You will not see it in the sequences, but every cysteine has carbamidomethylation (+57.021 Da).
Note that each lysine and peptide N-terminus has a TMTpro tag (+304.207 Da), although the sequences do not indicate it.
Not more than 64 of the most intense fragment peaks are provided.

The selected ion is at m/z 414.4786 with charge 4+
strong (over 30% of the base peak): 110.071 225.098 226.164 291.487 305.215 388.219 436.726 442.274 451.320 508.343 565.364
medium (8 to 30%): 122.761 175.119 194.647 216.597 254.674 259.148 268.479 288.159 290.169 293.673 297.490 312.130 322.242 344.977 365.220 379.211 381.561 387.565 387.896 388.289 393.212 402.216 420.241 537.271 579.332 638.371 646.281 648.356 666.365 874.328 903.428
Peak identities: 451.320 = y1, 226.164 = y1++, 508.343 = y2, 254.674 = y2++, 565.364 = y3, 442.274 = b1, 579.332 = b2, 290.169 = b2++, 666.365 = b3, 402.216 = b4++, 268.479 = b4+++, 297.490 = b5+++, 648.356 = b3-H2O, 393.212 = b4-H2O++, 436.726 = b5-H2O++, 638.371 = a3, 225.098 = internal HS, 312.130 = internal SHS, 110.071 = imm(H), 305.215 = intact tag
Interpretation: HHSHSAEGGK [firm, 99%]
Precursor mass error: +1.2 ppm | Matched intensity: 65% | Protein: Isoform SV1 of Cyclin-dependent kinase 11A (CDK11A, Q9UQ88-2) | Protein's organism: Homo sapiens | Residues whose order the peaks leave open: A6-E7

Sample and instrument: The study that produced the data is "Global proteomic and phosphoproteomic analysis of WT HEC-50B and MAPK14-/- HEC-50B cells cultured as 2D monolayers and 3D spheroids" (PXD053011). Source species: Homo sapiens. Sample details: strain: HEC-50B; material: cells; time: 12 days culture; extract: phosphopeptides (Fe-NTA enrichment); mixed conditions: wild type and MAPK14 knockout, 2D monolayer and 3D spheroid; fraction: 1. The protease here was trypsin. These are HCD spectra acquired on Orbitrap Exploris 480.